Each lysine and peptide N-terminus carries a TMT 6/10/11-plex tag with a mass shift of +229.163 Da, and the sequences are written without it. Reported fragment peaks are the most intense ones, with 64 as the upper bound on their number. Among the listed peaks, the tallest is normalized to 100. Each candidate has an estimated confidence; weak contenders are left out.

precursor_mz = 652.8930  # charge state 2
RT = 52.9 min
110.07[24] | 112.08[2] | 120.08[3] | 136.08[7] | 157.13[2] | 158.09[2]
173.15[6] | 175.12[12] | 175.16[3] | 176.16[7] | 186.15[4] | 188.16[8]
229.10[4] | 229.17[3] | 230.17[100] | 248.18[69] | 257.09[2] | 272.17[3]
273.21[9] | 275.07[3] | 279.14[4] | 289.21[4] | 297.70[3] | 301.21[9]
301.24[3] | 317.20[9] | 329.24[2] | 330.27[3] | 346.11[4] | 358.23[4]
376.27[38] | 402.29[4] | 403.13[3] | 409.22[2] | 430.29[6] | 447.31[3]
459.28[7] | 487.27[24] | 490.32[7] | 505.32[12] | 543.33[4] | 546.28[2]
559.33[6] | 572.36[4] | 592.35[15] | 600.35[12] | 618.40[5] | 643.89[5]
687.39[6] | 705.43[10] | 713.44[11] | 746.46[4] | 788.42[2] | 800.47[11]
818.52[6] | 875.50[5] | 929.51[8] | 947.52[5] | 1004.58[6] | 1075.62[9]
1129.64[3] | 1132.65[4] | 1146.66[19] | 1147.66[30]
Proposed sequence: AGEILSEK
Reliability: likely, 70%
Other contenders: AGELISEK - unlikely, 30%
These differ only by I and L, which have the same mass.
Measured neutral mass: 1303.771 Da
Marked peaks for the leading candidate: 230.17 is whole tag; 273.21 is a1; 301.21 is b1; 358.23 is b2; 376.27 is y1; 459.28 is a3; 487.27 is b3; 505.32 is y2; 572.36 is a4; 592.35 is y3; 600.35 is b4; 643.89 is parent-H2O^2; 705.43 is y4; 713.44 is b5; 800.47 is b6; 818.52 is y5; 929.51 is b7; 1004.58 is y7

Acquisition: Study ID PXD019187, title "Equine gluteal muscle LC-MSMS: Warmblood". Organism of origin: Equus caballus. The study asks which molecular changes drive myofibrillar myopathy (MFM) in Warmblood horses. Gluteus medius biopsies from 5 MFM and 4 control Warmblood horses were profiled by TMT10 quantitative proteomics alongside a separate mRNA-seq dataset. Recorded for this sample: strain: Warmblood; material: gluteus medius muscle; mixed groups: myofibrillar myopathy and control horses in one TMT10 set; extract: RIPA buffer protein extract, tryptic peptides. The peptides come from proteins digested with trypsin. Data were collected on Q Exactive HF.